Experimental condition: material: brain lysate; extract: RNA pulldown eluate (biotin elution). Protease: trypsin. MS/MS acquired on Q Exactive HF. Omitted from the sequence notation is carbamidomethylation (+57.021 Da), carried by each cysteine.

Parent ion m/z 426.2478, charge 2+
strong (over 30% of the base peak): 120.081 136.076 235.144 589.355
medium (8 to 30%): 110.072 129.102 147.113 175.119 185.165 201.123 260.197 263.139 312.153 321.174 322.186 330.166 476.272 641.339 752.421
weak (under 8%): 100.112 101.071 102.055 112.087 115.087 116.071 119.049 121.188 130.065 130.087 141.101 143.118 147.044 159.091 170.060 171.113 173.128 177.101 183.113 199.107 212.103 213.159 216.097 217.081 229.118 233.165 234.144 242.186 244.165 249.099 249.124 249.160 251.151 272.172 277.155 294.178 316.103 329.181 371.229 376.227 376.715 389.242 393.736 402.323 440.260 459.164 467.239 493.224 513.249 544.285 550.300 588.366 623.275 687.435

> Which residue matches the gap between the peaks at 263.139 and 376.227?
Gap 113.088: leucine or isoleucine (L/I), residue mass 113.084.

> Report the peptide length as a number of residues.
The peptide is 7 residues long.

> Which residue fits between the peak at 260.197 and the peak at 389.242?
The residue mass of glutamate (E) is 129.043, which matches the gap of 129.045.

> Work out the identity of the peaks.
mz,ion
136.076,immonium Y
235.144,a2
589.355,y5
129.102,y1-H2O
260.197,y2
476.272,y4
147.113,y1
752.421,y6
201.123,internal-IS
263.139,b2
330.166,internal-ISE
312.153,internal-ISE-H2O
130.087,y1-NH3
173.128,internal-IS-CO
102.055,immonium E
249.160,internal-YI-CO
242.186,y2-H2O
183.113,internal-IS-H2O
277.155,internal-YI
217.081,internal-SE
376.227,b3
371.229,y3-H2O
389.242,y3
376.715,y6++

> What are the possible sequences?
{"VYISELK": "99%"}

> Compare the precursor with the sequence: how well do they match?
With a calculated m/z of 426.2473, the error comes to +1.2 ppm.

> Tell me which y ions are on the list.
y1, y2, y3, y4, y5 and y6.